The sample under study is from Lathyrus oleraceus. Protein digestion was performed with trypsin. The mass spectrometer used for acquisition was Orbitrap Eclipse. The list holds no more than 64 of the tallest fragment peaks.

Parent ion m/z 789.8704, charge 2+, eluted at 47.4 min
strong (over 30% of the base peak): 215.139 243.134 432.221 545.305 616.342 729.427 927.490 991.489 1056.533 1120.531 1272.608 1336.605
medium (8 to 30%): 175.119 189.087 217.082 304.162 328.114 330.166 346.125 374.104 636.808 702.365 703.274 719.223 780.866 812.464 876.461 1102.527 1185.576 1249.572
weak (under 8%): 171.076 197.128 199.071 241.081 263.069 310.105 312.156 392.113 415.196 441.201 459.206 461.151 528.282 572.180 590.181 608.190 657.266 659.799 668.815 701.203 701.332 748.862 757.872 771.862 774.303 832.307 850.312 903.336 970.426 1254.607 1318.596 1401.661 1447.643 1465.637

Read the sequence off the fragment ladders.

Charge 2+ and m/z 789.8704 put the neutral mass of the precursor at 1577.726 Da.

The y series is read from the C-terminus and starts from water plus a proton (19.018):
y1 175.119: +156.101 = R
y2 304.162: +129.043 = E
y3 432.221: +128.059 = Q
y4 545.305: +113.084 = L/I
y5 616.342: +71.037 = A
y6 729.427: +113.085 = L/I
y7 876.461: +147.034 = M(+15.99)
y8 991.489: +115.028 = D
y9 1120.531: +129.042 = E
y10 1249.572: +129.041 = E
y11 1336.605: +87.033 = S
y12 1465.637: +129.032 = E
Step from the final y ion to the whole peptide (MH+): 113.10 = L/I

b series | from N-terminus | start H+ (1.007):
b2 243.134: +242.127 = a gap that fits E + L/I, or K + N (order open)
b3 330.166: +87.032 = S
b4 459.206: +129.040 = E
b6 703.274: +244.068 = a gap that fits D + E (order open)
b7 850.312: +147.038 = M(+15.99)

This spectrum was matched to IESEEDM(ox)LALQER, which has a computed mass of 1577.724 Da. The mass differences alone cannot distinguish L from I.

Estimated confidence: 99%
Explained peaks: y1+ (175.12), internal ES-CO (189.09), internal ES-H2O (199.07), a2+ (215.14), internal ES (217.08), b2+ (243.13), internal DM(ox) (263.07), y2+ (304.16), b3-H2O+ (312.16), internal ESE-H2O (328.11), b3+ (330.17), internal ESE (346.13), internal EDM(ox)-H2O (374.10), internal EDM(ox) (392.11), y3-NH3+ (415.20), y3+ (432.22), b4-H2O+ (441.20), b4+ (459.21), internal SEED (461.15), y4-NH3+ (528.28), y4+ (545.31), y5+ (616.34), y11-H2O++ (659.80), b6+ (703.27), y6+ (729.43), parent-CH4SO++ (757.87), parent-H2O++ (780.87), y7-CH4SO+ (812.46), b7-H2O+ (832.31), b7+ (850.31), y7+ (876.46), y8-CH4SO+ (927.49), y8+ (991.49), y9-CH4SO+ (1056.53), y9-H2O+ (1102.53), y9+ (1120.53), y10-CH4SO+ (1185.58), y10+ (1249.57), y11-CH4SO+ (1272.61), y11-H2O+ (1318.60), y11+ (1336.61), y12-H2O+ (1447.64), y12+ (1465.64)